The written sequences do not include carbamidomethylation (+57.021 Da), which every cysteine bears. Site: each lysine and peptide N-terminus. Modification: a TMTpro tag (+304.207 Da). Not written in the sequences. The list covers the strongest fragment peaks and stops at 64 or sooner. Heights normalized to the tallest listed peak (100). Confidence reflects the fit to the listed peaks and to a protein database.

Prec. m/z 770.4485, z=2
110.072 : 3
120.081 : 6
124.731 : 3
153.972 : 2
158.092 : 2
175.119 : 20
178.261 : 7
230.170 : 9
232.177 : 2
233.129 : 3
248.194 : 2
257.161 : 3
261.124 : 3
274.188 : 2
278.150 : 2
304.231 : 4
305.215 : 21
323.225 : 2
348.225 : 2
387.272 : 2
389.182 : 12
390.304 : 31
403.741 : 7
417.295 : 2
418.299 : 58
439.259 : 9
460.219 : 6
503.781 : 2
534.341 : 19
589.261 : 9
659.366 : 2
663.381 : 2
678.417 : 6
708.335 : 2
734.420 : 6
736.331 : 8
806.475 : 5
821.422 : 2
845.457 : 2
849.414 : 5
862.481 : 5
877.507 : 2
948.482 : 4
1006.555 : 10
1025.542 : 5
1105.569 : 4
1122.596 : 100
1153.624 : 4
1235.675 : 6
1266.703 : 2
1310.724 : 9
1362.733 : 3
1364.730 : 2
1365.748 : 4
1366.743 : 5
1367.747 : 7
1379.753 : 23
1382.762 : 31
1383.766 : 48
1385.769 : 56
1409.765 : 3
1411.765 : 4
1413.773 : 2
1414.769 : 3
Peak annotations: F immonium (120.08), y1-NH3 (158.09), y1 (175.12), int. PY-CO (233.13), y2-NH3 (257.16), int. PY (261.12), y2 (274.19), whole tag (305.22), y3 (387.27), int. PYQ (389.18), a1 (390.30), b1 (418.30), int. PYQA (460.22), y4 (534.34), int. PYQAE (589.26), y5 (663.38), b3 (678.42), y6 (734.42), int. PYQAEF (736.33), b4 (806.48), y7-NH3 (845.46), y7 (862.48), b5 (877.51), b6 (1006.56), y8 (1025.54), y9-NH3 (1105.57), y9 (1122.60), b7 (1153.62), b8 (1266.70)
Sequence: LPYQAEFLVR (0.99)
Modified residues: only the fixed ones | Elemental formula: C67[13C]7H115N15[15N]2O18 | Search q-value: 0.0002

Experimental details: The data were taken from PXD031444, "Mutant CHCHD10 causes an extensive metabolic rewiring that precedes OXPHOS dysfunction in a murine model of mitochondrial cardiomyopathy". Species: Mus musculus. Sample conditions: material: heart. Enzymatic digestion was performed using trypsin. Fragmentation: HCD; instrument: Orbitrap Fusion Lumos.